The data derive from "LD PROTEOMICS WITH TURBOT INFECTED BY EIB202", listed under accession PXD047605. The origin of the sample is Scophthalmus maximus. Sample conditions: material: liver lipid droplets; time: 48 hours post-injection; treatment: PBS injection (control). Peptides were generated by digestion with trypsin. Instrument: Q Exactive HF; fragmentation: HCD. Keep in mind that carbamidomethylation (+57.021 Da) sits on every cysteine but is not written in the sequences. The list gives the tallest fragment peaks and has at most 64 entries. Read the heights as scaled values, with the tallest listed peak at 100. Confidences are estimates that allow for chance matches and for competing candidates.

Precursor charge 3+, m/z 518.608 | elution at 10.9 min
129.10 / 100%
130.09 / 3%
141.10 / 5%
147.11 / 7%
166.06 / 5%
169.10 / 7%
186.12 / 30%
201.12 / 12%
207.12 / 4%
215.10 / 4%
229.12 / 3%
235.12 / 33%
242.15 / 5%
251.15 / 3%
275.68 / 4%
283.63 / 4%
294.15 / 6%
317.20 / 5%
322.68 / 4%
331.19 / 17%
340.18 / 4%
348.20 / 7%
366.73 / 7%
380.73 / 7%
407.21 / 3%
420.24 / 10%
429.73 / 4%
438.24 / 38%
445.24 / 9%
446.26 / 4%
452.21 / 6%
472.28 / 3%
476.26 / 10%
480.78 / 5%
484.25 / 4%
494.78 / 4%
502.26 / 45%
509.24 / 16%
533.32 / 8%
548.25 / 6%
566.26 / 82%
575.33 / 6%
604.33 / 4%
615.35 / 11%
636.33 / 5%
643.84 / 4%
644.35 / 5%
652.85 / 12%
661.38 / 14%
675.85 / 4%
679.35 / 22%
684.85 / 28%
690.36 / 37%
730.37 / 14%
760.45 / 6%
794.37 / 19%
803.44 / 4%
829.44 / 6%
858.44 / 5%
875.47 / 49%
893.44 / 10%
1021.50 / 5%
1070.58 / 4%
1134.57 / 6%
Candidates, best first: {"GKPHIQVDIGGGTM(+15.99)K": 0.99}
Chemical formula: C66H112N20O21S | Calculated mass: 1552.8032 Da | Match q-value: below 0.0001 | Measured neutral mass: 1552.802 Da | Order not fixed by the main ion series: G1-K2, G11-T13
Fragment ions: y1-H2O = 129.10; y1-NH3 = 130.09; y1 = 147.11; b2-NH3 = 169.10; b2 = 186.12; int. DI-CO = 201.12; int. PH-CO = 207.12; int. VD = 215.10; int. DI = 229.12; int. PH = 235.12; int. IQ = 242.15; int. HI = 251.15; y6^2 = 283.63; y2 = 294.15; b6-NH3^2 = 322.68; b6^2 = 331.19; y7^2 = 340.18; int. PHI = 348.20; b7^2 = 380.73; b4 = 420.24; b8^2 = 438.24; y5-CH4SO = 445.24; int. PHIQ = 476.26; b9^2 = 494.78; y6-CH4SO = 502.26; y5 = 509.24; b5 = 533.32; y6-H2O = 548.25; y6 = 566.26; int. PHIQV = 575.33; y12-CH4SO^2 = 604.33; y7-CH4SO = 615.35; y12^2 = 636.33; b6-NH3 = 644.35; y13-CH4SO^2 = 652.85; b6 = 661.38; y13-H2O^2 = 675.85; y7 = 679.35; y13^2 = 684.85; int. PHIQVD = 690.36; y8-CH4SO = 730.37; b7 = 760.45; y8 = 794.37; y9-CH4SO = 829.44; b8-NH3 = 858.44; b8 = 875.47; y9 = 893.44; y10 = 1021.50; y11-CH4SO = 1070.58